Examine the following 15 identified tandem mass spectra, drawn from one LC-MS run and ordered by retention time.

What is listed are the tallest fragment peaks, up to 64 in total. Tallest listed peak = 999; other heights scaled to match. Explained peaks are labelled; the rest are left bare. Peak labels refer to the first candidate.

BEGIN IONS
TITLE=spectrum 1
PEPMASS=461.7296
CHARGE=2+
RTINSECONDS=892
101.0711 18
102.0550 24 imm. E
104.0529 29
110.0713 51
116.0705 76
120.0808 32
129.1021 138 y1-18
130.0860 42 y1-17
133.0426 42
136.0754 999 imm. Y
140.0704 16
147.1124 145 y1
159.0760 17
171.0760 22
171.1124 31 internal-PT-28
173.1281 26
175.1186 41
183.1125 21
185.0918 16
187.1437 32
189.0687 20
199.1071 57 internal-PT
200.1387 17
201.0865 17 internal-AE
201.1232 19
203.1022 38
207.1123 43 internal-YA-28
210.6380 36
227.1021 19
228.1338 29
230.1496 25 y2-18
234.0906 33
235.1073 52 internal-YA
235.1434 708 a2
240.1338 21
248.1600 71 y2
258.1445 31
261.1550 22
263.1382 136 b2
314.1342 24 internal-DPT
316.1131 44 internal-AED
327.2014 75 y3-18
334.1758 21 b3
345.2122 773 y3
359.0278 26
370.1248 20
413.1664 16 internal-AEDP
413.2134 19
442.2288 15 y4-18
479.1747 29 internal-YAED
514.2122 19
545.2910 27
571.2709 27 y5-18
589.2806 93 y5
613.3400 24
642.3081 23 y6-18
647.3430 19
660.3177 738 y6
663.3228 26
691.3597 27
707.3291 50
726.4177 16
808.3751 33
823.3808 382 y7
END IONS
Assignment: VYAEDPTK - 0.99
Error: +0.3 ppm
Intensity explained: 82%
Protein: Propionyl-CoA carboxylase alpha chain, mitochondrial (LOC116286391, A0A6P8GWY6)
Observed mass: 921.445 Da

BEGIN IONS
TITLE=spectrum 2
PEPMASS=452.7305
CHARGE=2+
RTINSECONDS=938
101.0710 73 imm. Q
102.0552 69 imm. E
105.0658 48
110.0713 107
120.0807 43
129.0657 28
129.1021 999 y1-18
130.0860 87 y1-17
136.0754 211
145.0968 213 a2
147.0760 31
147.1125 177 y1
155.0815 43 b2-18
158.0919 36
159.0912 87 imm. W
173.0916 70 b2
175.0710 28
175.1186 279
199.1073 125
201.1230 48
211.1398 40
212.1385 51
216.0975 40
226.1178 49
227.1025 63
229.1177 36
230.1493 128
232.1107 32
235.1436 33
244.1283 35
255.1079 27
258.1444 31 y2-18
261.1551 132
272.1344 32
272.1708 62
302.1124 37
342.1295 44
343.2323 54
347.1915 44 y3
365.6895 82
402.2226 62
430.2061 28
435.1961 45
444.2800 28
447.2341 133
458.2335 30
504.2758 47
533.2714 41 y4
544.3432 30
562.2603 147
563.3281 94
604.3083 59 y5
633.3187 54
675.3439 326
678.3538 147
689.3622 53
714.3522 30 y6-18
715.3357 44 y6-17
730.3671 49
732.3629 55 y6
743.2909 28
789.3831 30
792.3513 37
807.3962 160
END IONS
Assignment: TAQAWAEK - 0.99
Error: +1.6 ppm
Intensity explained: 38%
Protein: Cell wall protein PRY3-like isoform X1 (LOC116287116, A0A6P8HAT5)
Observed mass: 903.446 Da
Another precursor seems to contribute: TKIDWNK [z=2] - b2 230.1493, y2 261.1551, b3 343.2323, y3 447.2341, y4 562.2603, y5 675.3439

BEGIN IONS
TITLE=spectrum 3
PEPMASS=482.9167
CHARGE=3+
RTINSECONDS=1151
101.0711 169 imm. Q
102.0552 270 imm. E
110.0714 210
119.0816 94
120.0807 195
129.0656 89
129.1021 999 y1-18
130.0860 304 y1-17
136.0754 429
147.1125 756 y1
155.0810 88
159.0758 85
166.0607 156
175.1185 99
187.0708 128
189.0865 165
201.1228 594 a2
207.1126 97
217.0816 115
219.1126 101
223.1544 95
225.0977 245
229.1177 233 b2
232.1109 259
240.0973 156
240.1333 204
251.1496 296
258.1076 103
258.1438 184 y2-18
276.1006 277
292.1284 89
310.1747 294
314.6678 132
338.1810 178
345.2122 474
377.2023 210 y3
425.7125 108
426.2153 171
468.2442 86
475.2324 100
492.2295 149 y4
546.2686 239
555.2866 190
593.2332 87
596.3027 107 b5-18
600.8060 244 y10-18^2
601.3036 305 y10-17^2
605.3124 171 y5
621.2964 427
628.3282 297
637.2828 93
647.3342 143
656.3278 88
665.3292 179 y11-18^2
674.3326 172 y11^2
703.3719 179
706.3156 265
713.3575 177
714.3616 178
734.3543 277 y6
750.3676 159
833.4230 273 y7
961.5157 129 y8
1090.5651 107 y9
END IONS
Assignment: VEQEKVELDTEK - 0.99
Error: +2.3 ppm
Intensity explained: 43%
Protein: Rootletin-like isoform X1 (LOC116290534, A0A6P8HCS5)
Observed mass: 1445.728 Da

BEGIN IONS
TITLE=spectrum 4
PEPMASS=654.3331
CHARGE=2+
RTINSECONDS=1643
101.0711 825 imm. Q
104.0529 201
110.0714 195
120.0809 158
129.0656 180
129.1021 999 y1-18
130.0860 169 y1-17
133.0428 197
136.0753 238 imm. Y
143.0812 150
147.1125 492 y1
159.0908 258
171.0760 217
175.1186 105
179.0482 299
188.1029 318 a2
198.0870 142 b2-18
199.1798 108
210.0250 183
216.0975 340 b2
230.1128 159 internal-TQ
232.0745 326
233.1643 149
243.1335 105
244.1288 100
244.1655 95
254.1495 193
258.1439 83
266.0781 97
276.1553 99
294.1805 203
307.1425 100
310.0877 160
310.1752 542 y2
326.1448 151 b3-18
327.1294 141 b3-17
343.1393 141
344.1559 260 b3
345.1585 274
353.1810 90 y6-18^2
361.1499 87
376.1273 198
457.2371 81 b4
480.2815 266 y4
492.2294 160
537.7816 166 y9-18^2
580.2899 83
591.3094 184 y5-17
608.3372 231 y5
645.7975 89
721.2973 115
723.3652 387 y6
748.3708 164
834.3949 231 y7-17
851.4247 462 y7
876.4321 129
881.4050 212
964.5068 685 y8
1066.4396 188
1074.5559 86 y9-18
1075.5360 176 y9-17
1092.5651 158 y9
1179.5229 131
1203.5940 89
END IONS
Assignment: NTQLQDQGIYK - 0.99
Error: -0.1 ppm
Intensity explained: 57%
Protein: Titin-like isoform X8 (LOC116288075, A0A6P8H5C3)
Observed mass: 1306.652 Da

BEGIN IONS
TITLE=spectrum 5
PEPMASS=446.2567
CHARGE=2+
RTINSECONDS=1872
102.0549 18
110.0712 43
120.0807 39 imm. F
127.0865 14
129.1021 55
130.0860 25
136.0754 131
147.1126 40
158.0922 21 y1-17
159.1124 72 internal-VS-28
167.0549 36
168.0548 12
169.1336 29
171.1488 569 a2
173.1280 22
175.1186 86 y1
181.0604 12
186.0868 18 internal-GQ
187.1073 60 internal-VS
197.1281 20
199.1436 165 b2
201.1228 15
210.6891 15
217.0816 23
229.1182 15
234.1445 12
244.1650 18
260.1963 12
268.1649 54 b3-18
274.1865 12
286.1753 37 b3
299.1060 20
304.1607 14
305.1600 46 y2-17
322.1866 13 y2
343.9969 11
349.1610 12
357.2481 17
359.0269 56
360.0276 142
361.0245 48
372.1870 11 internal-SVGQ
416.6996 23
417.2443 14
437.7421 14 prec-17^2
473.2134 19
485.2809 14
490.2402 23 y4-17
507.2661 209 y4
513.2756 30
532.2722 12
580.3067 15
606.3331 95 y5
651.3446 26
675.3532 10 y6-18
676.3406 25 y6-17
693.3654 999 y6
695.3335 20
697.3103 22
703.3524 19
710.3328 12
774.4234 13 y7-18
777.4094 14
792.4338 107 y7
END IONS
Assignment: VVSVGQFR - 0.99
Error: +1.6 ppm
Intensity explained: 70%
Protein: Vacuolar protein sorting-associated protein 29 (LOC116298841, A0A6P8I7I8)
Observed mass: 890.499 Da

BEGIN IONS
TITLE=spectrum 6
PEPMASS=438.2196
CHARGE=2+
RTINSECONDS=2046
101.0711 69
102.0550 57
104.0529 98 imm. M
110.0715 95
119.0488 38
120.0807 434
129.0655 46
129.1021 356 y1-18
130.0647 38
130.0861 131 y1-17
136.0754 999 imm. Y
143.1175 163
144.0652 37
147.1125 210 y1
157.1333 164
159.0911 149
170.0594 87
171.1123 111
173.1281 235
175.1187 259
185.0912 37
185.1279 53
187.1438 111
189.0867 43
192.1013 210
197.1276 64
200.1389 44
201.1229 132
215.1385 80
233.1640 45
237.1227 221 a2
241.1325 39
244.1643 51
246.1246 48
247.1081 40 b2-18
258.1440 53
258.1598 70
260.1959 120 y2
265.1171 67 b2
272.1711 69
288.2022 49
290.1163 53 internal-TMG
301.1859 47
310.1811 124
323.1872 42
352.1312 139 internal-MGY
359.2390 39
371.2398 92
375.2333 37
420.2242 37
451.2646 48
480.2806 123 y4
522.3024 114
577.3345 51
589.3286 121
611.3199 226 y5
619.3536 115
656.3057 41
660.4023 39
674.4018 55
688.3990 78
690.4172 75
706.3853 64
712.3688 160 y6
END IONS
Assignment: YTMGYLK - 0.99
Error: -1.4 ppm
Intensity explained: 40%
Protein: Uncharacterized protein LOC116294100 (LOC116294100, A0A6P8HY04)
Observed mass: 874.425 Da

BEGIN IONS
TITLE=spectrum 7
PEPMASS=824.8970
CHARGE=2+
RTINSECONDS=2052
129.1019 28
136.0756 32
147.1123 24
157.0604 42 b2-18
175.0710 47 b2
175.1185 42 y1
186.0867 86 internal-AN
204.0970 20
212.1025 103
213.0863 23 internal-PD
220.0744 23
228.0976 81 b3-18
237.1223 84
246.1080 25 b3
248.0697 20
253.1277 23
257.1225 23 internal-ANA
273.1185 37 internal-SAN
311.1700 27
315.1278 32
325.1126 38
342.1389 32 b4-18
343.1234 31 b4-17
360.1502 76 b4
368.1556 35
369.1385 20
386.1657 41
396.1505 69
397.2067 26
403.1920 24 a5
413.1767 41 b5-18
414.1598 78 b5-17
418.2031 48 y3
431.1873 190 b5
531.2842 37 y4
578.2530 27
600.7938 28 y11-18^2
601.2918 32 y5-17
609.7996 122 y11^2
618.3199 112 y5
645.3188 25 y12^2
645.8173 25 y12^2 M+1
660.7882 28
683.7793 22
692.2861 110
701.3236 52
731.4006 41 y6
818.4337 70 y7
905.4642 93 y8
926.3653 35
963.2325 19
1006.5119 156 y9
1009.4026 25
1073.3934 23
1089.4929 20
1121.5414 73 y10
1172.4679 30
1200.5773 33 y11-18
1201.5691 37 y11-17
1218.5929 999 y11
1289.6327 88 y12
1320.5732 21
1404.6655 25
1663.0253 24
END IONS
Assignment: SSANAPDTSSLSLNER - 0.90
Error: +5.7 ppm
Intensity explained: 72%
Protein: Uncharacterized protein LOC116306015 (LOC116306015, A0A6P8J189)
Observed mass: 1647.779 Da

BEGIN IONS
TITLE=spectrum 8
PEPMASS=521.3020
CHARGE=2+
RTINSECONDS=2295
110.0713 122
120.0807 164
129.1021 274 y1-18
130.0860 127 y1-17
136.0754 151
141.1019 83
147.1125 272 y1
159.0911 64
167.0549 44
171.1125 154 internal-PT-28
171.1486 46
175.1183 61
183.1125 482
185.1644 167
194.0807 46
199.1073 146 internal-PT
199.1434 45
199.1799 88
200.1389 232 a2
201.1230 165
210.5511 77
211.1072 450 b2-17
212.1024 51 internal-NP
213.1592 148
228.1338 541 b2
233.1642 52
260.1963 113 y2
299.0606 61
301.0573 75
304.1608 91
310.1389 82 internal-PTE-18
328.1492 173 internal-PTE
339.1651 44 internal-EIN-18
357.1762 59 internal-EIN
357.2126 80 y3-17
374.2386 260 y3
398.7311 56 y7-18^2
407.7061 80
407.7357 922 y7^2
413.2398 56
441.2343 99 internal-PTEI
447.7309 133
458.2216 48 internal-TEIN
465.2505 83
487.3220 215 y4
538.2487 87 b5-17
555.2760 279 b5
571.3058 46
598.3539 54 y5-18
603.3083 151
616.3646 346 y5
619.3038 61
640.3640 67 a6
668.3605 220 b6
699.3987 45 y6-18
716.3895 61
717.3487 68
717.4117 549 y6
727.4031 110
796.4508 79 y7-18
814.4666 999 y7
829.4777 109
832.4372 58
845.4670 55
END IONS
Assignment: LNPTEINIK - 0.99
Error: +2.7 ppm
Intensity explained: 68%
Protein: Uncharacterized protein LOC116307005 (LOC116307005, A0A6P8J4T9)
Observed mass: 1040.589 Da

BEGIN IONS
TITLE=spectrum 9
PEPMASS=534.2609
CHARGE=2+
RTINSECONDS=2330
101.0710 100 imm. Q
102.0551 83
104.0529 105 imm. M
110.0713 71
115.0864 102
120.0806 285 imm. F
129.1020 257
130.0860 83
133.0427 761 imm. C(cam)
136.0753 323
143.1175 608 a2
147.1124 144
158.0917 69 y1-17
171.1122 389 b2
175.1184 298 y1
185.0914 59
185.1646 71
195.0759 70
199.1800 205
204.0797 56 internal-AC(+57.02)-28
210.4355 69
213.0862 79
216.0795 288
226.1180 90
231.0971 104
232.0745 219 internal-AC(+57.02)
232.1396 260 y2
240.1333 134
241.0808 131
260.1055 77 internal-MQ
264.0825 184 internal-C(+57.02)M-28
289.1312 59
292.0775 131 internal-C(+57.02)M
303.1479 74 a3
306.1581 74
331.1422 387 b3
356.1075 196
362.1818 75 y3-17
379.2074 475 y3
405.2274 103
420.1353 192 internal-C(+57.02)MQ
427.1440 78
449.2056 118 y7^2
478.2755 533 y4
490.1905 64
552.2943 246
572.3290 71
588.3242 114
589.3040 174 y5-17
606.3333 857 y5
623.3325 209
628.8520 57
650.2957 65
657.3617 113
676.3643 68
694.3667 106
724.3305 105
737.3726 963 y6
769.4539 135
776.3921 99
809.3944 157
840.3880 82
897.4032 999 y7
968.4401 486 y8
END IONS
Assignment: VAC(+57.02)MQVFGR - 0.99
Error: +1.9 ppm
Intensity explained: 66%
Protein: Uncharacterized protein LOC116290593 (LOC116290593, A0A6P8HET6)
Observed mass: 1066.507 Da

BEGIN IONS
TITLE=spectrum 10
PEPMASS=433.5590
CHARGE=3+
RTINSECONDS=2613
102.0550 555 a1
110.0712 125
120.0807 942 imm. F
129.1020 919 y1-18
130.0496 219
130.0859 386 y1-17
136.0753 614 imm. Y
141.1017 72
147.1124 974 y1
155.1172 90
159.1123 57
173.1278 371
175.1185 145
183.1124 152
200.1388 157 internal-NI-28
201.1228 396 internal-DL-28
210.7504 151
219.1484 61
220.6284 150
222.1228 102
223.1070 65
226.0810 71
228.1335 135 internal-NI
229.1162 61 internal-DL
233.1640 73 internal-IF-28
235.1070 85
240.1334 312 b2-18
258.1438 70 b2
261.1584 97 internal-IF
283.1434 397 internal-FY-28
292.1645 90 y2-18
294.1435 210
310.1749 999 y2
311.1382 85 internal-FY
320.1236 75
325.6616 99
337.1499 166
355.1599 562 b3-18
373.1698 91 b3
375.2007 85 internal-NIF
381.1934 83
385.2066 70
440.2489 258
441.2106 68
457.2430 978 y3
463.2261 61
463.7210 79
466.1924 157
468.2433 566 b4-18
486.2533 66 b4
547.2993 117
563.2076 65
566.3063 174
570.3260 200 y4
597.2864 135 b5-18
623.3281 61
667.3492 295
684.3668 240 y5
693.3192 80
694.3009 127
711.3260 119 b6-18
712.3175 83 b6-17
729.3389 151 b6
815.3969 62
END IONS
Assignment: EKDLENIFYK - 0.99
Error: -0.2 ppm
Intensity explained: 71%
Protein: Serine/arginine-rich splicing factor 1B-like (LOC116287873, A0A6P8HD20)
Observed mass: 1297.655 Da

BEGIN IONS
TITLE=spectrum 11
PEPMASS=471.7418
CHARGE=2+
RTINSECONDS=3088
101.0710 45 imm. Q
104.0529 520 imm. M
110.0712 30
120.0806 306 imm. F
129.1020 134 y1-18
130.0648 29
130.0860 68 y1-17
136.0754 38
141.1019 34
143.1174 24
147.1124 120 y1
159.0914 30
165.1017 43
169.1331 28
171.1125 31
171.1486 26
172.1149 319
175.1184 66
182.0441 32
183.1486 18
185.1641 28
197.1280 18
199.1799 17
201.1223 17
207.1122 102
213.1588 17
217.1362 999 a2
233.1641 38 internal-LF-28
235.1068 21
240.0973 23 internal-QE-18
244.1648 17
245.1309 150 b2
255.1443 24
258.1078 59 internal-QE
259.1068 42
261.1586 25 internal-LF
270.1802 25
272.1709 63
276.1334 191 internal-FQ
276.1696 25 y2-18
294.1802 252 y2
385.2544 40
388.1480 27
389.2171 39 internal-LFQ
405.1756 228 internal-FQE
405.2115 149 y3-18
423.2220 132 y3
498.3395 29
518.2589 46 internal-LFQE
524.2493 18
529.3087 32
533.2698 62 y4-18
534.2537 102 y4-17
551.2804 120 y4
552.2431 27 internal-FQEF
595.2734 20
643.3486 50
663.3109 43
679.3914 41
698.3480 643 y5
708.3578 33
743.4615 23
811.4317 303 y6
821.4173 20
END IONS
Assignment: MLFQEFK - 0.98
Error: +1.0 ppm
Intensity explained: 76%
Observed mass: 941.469 Da

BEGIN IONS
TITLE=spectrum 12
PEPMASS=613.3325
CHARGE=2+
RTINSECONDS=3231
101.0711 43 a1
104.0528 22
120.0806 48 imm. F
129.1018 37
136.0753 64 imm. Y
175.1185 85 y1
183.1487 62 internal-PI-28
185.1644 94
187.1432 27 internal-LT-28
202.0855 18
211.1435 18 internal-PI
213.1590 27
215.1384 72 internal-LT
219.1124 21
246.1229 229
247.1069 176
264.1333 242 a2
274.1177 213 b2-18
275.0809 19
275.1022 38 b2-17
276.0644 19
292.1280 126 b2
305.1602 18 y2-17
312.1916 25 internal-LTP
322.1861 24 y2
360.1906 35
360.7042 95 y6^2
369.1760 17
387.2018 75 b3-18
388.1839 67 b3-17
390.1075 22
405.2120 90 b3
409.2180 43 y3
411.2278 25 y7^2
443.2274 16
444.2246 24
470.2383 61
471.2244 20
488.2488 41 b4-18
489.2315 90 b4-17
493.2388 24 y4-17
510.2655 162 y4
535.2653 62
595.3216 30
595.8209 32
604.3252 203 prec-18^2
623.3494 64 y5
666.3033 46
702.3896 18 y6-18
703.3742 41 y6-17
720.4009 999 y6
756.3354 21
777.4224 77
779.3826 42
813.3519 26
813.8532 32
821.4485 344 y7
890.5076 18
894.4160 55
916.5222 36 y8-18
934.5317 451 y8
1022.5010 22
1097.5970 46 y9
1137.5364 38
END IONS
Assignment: QYLTPITSFR - 0.99
Error: +0.1 ppm
Intensity explained: 75%
Protein: Uncharacterized protein LOC116290545 (LOC116290545, A0A6P8HCU3)
Observed mass: 1224.650 Da

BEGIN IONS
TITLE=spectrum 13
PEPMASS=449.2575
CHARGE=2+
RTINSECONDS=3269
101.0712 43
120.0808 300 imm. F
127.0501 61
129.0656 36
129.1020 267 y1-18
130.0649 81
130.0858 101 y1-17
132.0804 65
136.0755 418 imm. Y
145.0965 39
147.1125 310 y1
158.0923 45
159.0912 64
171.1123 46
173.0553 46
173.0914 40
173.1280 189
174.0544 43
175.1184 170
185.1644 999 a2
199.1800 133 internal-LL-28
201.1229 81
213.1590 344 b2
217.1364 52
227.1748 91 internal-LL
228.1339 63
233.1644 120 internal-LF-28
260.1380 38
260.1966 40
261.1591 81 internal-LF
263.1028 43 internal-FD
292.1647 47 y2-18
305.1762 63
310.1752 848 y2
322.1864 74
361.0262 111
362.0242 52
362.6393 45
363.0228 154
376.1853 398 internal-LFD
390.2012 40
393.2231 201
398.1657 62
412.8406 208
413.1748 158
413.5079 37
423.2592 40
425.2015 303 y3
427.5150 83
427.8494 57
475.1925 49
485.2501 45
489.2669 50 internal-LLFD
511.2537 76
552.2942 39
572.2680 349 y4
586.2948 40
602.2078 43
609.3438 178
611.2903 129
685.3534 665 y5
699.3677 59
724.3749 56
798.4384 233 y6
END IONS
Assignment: VLLFDYK - 0.99
Error: -0.3 ppm
Intensity explained: 65%
Protein: B-cell lymphoma 3 protein-like (LOC116294335, A0A6P8HYP4)
Observed mass: 896.500 Da

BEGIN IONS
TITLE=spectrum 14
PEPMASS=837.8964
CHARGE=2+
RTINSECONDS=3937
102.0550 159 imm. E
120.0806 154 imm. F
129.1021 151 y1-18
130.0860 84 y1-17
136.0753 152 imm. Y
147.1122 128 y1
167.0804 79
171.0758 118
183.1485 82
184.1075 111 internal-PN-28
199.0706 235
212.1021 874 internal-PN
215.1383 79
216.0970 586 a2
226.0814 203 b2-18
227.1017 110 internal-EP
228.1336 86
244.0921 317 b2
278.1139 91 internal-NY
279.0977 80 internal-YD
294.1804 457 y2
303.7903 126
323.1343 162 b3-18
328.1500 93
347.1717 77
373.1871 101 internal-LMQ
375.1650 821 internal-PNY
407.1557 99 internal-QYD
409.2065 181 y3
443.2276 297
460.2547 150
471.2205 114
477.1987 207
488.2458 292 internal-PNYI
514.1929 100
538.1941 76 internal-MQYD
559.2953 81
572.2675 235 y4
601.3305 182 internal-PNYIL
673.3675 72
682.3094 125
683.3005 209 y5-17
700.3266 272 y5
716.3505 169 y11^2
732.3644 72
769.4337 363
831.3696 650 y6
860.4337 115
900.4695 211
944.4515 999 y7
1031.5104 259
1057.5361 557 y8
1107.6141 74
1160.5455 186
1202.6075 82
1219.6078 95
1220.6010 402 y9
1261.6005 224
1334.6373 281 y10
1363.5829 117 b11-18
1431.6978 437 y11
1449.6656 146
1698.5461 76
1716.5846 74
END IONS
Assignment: NEPNYILMQYDFK - 0.99
Error: +1.4 ppm
Intensity explained: 71%
Protein: Metalloendopeptidase (LOC116297205, A0A6P8HXZ8)
Observed mass: 1673.778 Da

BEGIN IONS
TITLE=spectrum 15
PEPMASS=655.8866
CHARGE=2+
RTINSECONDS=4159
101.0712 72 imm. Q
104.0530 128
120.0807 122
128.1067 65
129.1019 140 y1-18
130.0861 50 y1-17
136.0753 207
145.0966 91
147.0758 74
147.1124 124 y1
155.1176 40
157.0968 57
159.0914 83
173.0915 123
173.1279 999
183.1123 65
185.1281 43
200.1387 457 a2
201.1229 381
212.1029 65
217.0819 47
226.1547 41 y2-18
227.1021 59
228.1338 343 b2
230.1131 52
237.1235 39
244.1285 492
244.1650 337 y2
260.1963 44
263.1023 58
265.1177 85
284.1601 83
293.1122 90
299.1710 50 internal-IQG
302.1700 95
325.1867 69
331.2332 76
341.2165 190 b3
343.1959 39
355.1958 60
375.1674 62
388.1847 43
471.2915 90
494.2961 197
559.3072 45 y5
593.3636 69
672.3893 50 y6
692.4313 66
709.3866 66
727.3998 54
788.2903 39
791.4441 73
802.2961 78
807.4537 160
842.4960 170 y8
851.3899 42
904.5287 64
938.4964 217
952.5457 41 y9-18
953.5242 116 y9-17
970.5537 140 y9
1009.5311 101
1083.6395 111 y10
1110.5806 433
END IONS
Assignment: NLIQGLLTVDPK - 0.99
Error: -1.5 ppm
Intensity explained: 30%
Protein: Ribosomal protein S6 kinase (LOC116307045, A0A6P8J0Q4)
Observed mass: 1309.759 Da
Another precursor seems to contribute: TVTAMDVVYALK [z=2] - b2 201.1229, y2 260.1963, b3 302.1700, y3 331.2332, y4 494.2961, y5 593.3636, y6 692.4313, y7 807.4537, y8 938.4964, y9 1009.5311, y10 1110.5806

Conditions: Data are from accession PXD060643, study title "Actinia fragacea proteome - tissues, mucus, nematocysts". Sample origin: Actinia fragacea. Protein digestion was performed with trypsin. The instrument used was Q Exactive HF.